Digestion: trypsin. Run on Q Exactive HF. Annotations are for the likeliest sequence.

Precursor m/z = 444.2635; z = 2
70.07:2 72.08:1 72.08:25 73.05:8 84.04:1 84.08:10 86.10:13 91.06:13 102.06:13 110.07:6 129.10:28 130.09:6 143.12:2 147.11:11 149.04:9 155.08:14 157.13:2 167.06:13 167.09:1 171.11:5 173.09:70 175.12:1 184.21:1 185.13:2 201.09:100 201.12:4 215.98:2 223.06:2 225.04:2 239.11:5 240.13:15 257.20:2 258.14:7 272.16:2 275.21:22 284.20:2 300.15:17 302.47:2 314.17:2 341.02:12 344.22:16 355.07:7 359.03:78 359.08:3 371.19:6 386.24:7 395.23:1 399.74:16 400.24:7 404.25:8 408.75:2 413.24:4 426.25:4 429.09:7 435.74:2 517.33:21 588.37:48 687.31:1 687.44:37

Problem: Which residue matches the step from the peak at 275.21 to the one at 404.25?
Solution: Gap 129.04: glutamate (E), residue mass 129.04.

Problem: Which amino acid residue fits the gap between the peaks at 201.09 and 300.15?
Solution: A gap of 99.06 fits valine (V), residue mass 99.07.

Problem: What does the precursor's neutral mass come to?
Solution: The value is 886.512 Da, the product of (m/z − 1.00728) and 2.

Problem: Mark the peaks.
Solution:
72.08	imm. V
84.04	imm. E-H2O
84.08	imm. K-NH3
86.10	imm. L/I
102.06	imm. E
129.10	y1-H2O
130.09	y1-NH3
143.12	internal VA-CO
147.11	y1
157.13	internal AI-CO
171.11	internal VA
173.09	a2
185.13	internal AI
201.09	b2
240.13	internal EK-H2O
257.20	y2-H2O
258.14	internal EK
272.16	a3
275.21	y2
284.20	internal VAI
300.15	b3
314.17	internal AIE
344.22	y6++
371.19	b4
386.24	y3-H2O
399.74	y7-H2O++
404.25	y3
408.75	y7++
413.24	internal EVAI
517.33	y4
588.37	y5
687.44	y6

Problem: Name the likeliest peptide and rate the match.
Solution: AEVAIEKK
Chance of being right: 99%

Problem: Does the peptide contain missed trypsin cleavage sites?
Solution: n = 1; after K7.